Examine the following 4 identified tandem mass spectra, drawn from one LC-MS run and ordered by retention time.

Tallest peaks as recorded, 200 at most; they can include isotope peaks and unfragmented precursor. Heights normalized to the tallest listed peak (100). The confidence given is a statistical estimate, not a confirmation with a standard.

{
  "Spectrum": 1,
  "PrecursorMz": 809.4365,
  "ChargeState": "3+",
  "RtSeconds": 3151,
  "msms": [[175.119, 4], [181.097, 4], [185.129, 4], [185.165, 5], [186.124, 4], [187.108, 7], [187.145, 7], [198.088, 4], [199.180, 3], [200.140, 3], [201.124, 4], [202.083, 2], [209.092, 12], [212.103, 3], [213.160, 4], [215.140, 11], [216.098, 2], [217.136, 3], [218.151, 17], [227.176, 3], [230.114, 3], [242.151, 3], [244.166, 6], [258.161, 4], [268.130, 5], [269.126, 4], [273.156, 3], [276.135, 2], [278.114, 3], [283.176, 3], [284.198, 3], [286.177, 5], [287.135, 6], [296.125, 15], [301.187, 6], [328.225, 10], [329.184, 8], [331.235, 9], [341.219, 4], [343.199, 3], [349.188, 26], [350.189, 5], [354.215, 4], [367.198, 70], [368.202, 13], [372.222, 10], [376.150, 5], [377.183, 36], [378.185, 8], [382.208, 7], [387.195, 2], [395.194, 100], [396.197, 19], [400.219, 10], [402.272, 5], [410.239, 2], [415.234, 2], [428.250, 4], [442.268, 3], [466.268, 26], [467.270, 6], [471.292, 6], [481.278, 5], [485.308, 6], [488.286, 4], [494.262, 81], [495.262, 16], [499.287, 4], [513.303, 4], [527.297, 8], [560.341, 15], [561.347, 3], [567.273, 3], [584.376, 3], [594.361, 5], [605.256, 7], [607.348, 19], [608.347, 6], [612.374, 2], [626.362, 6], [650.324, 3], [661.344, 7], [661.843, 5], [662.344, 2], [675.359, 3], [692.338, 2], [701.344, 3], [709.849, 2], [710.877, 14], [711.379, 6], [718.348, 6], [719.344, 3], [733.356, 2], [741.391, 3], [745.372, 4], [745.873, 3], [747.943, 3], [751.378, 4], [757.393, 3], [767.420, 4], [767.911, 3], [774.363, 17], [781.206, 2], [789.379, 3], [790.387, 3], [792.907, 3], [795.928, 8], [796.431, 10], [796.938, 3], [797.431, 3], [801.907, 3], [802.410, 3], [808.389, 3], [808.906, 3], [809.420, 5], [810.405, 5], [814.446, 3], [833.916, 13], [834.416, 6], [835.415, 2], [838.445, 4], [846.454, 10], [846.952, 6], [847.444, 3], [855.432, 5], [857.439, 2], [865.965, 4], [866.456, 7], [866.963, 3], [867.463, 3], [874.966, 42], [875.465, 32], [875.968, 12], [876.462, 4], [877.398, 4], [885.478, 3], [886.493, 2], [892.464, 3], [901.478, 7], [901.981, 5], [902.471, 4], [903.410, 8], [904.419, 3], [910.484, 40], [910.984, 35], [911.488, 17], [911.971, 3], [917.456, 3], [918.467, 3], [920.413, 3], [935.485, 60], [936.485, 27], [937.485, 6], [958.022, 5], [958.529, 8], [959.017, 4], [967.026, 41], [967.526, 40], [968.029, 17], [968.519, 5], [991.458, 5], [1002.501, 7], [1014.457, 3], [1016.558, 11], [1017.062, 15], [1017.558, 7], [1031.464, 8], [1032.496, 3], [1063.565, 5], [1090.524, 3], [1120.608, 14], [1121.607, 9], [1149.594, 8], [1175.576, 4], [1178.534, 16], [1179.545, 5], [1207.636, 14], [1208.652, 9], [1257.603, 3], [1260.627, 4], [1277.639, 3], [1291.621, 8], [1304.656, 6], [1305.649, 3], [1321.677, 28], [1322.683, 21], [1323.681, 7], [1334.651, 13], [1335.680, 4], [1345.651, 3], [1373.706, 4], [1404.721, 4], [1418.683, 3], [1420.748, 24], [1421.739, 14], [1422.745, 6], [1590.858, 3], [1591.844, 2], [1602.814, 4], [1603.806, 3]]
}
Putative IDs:
1. [-17.0265]-QPSVVLAGTGIVNSGKPYDSAALAK (high, 99%)
PTMs: cyclisation to pyroglutamate on the N-terminus
Mass error: +1.0 ppm
Share of listed intensity explained: 71%
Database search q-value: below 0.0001
Residues the ladder does not order: Q1-P2, G15-K16, P17-D19, S20-A21, A24-K25
Labelled peaks: 181.097 a2 | 185.129 internal LA | 185.165 internal VL-CO | 186.124 internal GK | 187.108 internal SV | 198.088 internal GTG-H2O | 200.140 y2-H2O | 201.124 y2-NH3 | 202.083 internal NS | 209.092 b2 | 212.103 internal AGT-H2O | 213.160 internal VL | 216.098 internal GTG | 218.151 y2 | 230.114 internal AGT | 242.151 internal LAG | 268.130 a3 | 273.156 internal SGK | 278.114 b3-H2O | 283.176 internal GKP | 284.198 internal VLA | 286.177 internal SVV | 287.135 internal AGTG | 296.125 b3 | 329.184 y7-H2O^2 | 331.235 y3 | 341.219 internal VLAG | 343.199 internal LAGT | 367.198 a4 | 368.202 a4 M+1 | 376.150 internal PYD | 377.183 b4-H2O | 378.185 b4-H2O M+1 | 395.194 b4 | 396.197 b4 M+1 | 402.272 y4 | 466.268 a5 | 467.270 a5 M+1 | 494.262 b5 | 495.262 b5 M+1 | 560.341 y6 | 561.347 y6 M+1 | 605.256 internal PYDSAA | 607.348 b6 | 608.347 b6 M+1 | 661.344 y13^2 | 661.843 y13^2 M+1 | 662.344 y13^2 M+2 | 710.877 y14^2 | 711.379 y14^2 M+1 | 767.420 y15^2 | 795.928 y16^2 | 796.431 y16^2 M+1 | 796.938 y16^2 M+2 | 846.454 y17^2 | 846.952 y17^2 M+1 | 865.965 y18-H2O^2 | 866.456 y18-NH3^2 | 866.963 y18-NH3^2 M+1 | 867.463 y18-NH3^2 M+2 | 874.966 y18^2 | 875.465 y18^2 M+1 | 875.968 y18^2 M+2 | 901.478 y19-H2O^2 | 901.981 y19-H2O^2 M+1 | 910.484 y19^2 | 910.984 y19^2 M+1 | 911.488 y19^2 M+2 | 935.485 y9 | 936.485 y9 M+1 | 937.485 y9 M+2 | 958.022 y20-H2O^2 | 958.529 y20-H2O^2 M+1 | 967.026 y20^2 | 967.526 y20^2 M+1 | 968.029 y20^2 M+2 | 1016.558 y21^2 | 1017.062 y21^2 M+1 | 1017.558 y21^2 M+2 | 1120.608 y11 | 1121.607 y11 M+1 | 1207.636 y12 | 1304.656 y13-NH3 | 1305.649 y13-NH3 M+1 | 1321.677 y13 | 1322.683 y13 M+1 | 1323.681 y13 M+2 | 1420.748 y14 | 1421.739 y14 M+1 | 1422.745 y14 M+2 | 1590.858 y16
Apparently also in the isolation window: WVGQFFNDVPSAPR [z=2] - 175.119 y1 | 527.297 y5 | 626.362 y6 | 741.391 y7 | 855.432 y8 | 1002.501 y9 | 1277.639 y11 | 1334.651 y12

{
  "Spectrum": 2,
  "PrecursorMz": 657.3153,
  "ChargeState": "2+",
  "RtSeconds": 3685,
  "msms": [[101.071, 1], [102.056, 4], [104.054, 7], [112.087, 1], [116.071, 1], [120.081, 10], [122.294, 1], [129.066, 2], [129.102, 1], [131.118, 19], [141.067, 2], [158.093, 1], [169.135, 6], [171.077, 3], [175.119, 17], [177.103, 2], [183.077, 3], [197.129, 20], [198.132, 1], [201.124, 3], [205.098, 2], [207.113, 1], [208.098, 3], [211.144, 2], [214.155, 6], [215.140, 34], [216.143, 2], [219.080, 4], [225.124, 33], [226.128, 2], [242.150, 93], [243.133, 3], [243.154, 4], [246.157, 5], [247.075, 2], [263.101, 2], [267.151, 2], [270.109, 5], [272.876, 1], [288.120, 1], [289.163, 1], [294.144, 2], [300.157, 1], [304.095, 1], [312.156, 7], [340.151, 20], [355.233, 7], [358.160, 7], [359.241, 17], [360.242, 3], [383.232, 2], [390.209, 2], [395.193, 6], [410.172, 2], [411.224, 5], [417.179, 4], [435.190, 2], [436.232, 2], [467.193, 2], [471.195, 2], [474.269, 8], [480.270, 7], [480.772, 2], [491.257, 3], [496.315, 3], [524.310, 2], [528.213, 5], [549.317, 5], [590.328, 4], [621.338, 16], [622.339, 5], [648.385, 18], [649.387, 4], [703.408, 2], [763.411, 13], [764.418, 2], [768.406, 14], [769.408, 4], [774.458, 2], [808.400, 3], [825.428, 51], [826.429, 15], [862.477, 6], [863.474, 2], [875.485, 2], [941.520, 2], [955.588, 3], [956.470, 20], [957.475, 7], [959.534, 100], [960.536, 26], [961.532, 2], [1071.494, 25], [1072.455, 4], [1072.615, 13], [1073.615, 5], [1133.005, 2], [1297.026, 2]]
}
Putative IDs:
1. ELDMGFFDIAR (high, 99%)
PTMs: none
Mass error: +2.9 ppm
Share of listed intensity explained: 44%
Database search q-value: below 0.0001
Protein match: Protein N-terminal and lysine N-methyltransferase EFM7 (EFM7, Q4I2X5)
Location: 210-220
Residues the ladder does not order: E1-L2
Labelled peaks: 102.056 a1 | 104.054 M immonium | 112.087 R-NH3 immonium | 120.081 F immonium | 158.093 y1-NH3 | 175.119 y1 | 177.103 internal GF-CO | 205.098 internal GF | 215.140 a2 | 216.143 a2 M+1 | 219.080 internal DM-CO | 225.124 b2-H2O | 226.128 b2-H2O M+1 | 243.133 b2 | 246.157 y2 | 247.075 internal DM | 300.157 internal DIA | 304.095 internal DMG | 340.151 b3-H2O | 358.160 b3 | 359.241 y3 | 360.242 y3 M+1 | 410.172 internal FFD | 417.179 internal LDMG | 467.193 internal GFFD | 471.195 b4-H2O | 474.269 y4 | 528.213 b5-H2O | 621.338 y5 | 622.339 y5 M+1 | 768.406 y6 | 769.408 y6 M+1 | 808.400 y7-NH3 | 825.428 y7 | 826.429 y7 M+1 | 956.470 y8 | 957.475 y8 M+1 | 1071.494 y9
Apparently also in the isolation window: LQIPVDVLFNR [z=2] - 242.150 b2 | 289.163 y2 | 355.233 b3 | 436.232 y3 | 549.317 y4 | 648.385 y5 | 763.411 y6 | 862.477 y7 | 959.534 y8 | 1072.615 y9

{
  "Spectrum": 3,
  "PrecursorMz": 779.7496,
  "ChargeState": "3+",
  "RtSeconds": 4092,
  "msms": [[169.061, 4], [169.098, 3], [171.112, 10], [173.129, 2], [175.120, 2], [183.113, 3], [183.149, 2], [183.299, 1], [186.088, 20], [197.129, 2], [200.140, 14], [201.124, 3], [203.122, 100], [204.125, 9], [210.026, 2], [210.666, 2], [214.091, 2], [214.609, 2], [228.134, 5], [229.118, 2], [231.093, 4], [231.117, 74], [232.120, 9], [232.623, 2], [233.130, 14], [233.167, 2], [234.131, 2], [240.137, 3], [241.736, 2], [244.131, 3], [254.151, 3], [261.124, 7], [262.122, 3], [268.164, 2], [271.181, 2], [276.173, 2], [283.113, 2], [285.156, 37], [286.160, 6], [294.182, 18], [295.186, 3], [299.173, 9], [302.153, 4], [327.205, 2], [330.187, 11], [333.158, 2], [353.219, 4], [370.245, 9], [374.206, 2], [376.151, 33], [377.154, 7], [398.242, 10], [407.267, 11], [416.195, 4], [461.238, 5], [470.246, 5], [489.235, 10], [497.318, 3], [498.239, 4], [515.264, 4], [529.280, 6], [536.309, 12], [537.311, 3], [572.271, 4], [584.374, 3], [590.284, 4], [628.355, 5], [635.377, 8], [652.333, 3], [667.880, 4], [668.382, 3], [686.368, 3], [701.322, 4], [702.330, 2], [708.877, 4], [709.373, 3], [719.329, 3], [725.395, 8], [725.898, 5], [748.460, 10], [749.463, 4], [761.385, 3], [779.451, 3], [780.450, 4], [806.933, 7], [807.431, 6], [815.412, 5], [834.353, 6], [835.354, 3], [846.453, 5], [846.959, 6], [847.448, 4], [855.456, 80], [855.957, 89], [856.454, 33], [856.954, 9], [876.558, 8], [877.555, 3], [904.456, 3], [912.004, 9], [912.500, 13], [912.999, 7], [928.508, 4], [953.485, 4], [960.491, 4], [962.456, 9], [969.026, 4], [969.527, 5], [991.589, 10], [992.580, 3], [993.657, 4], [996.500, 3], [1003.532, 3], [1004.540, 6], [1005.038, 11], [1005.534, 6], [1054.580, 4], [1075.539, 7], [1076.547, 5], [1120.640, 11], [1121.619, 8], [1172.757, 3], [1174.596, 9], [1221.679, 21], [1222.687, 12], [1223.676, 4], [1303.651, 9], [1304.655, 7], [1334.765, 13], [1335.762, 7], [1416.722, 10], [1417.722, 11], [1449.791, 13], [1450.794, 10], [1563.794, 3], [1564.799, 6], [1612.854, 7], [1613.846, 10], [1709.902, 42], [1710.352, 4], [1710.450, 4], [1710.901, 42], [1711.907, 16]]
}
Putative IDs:
1. VMVANLPYDLTEDKLVELFK (high, 99%)
PTMs: none
Mass error: -2.9 ppm
Share of listed intensity explained: 79%
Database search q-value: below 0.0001
Protein match: RRM domain-containing protein (FUG_LOCUS187932, A0A4U9F0N5)
Location: 250-269
Residues the ladder does not order: V1-M2, F19-K20
Labelled peaks: 171.112 internal VA | 186.088 internal AN | 200.140 internal NL-CO | 201.124 internal DL-CO | 203.122 a2 | 204.125 a2 M+1 | 228.134 internal NL | 229.118 internal DL | 231.117 b2 | 232.120 b2 M+1 | 233.130 internal PY-CO | 234.131 internal PY-CO M+1 | 244.131 internal DK | 261.124 internal PY | 276.173 y2-H2O | 285.156 internal VAN | 286.160 internal VAN M+1 | 294.182 y2 | 295.186 y2 M+1 | 299.173 internal ANL | 302.153 internal MVA | 330.187 b3 | 374.206 internal LPY | 376.151 internal PYD | 377.154 internal PYD M+1 | 398.242 internal VANL | 407.267 y3 | 416.195 internal MVAN | 489.235 internal LPYD | 498.239 b5-NH3 | 515.264 b5 | 536.309 y4 | 537.311 y4 M+1 | 590.284 internal PYDLT | 628.355 b6 | 635.377 y5 | 667.880 y11^2 | 668.382 y11^2 M+1 | 719.329 internal PYDLTE | 725.395 b7 | 748.460 y6 | 749.463 y6 M+1 | 806.933 y13^2 | 807.431 y13^2 M+1 | 846.453 y14-H2O^2 | 846.959 y14-H2O^2 M+1 | 855.456 y14^2 | 855.957 y14^2 M+1 | 856.454 y14^2 M+2 | 856.954 y14^2 M+3 | 876.558 y7 | 877.555 y7 M+1 | 912.004 y15^2 | 912.500 y15^2 M+1 | 912.999 y15^2 M+2 | 969.026 y16^2 | 969.527 y16^2 M+1 | 991.589 y8 | 1004.540 y17^2 | 1005.038 y17^2 M+1 | 1005.534 y17^2 M+2 | 1120.640 y9 | 1221.679 y10 | 1222.687 y10 M+1 | 1334.765 y11 | 1335.762 y11 M+1 | 1449.791 y12 | 1450.794 y12 M+1 | 1612.854 y13 | 1613.846 y13 M+1 | 1709.902 y14 | 1710.901 y14 M+1 | 1711.907 y14 M+2

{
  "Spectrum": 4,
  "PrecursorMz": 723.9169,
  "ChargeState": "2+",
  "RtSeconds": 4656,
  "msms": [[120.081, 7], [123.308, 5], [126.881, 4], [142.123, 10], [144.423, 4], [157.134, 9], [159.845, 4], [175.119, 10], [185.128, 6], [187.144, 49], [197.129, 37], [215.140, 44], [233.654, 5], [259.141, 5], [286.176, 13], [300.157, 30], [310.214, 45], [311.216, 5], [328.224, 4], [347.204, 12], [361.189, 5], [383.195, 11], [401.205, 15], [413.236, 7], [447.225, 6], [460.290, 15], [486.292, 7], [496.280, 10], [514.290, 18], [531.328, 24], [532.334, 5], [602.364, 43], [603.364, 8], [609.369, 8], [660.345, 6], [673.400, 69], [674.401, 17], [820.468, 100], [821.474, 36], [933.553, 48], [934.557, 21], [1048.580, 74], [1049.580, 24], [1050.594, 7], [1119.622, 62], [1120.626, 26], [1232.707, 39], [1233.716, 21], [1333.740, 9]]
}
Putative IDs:
1. ITLADLFAAAIATR (high, 99%)
PTMs: none
Mass error: -3.4 ppm
Share of listed intensity explained: 93%
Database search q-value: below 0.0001
Protein match: Uncharacterized protein (FUG_LOCUS421355, A0A2H3HCL8)
Location: 155-168
Residues the ladder does not order: A12-T13
Labelled peaks: 120.081 F immonium | 157.134 internal LA-CO | 175.119 y1 | 185.128 internal LA | 187.144 a2 | 197.129 b2-H2O | 215.140 b2 | 259.141 y2-NH3 | 286.176 internal TLA | 300.157 internal LAD | 310.214 b3-H2O | 311.216 b3-H2O M+1 | 328.224 b3 | 347.204 y3 | 361.189 internal FAAA | 401.205 internal TLAD | 447.225 internal ADLF | 460.290 y4 | 486.292 a5 | 496.280 b5-H2O | 514.290 b5 | 531.328 y5 | 532.334 y5 M+1 | 602.364 y6 | 603.364 y6 M+1 | 673.400 y7 | 674.401 y7 M+1 | 820.468 y8 | 821.474 y8 M+1 | 933.553 y9 | 934.557 y9 M+1 | 1048.580 y10 | 1049.580 y10 M+1 | 1119.622 y11 | 1120.626 y11 M+1 | 1232.707 y12 | 1233.716 y12 M+1 | 1333.740 y13

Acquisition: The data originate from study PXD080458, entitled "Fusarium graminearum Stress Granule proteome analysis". The sample under study is from Fusarium graminearum. Conditions of this sample: extract: stress granule-enriched fraction. Digested with trypsin. What were the spectra measured on? Q Exactive.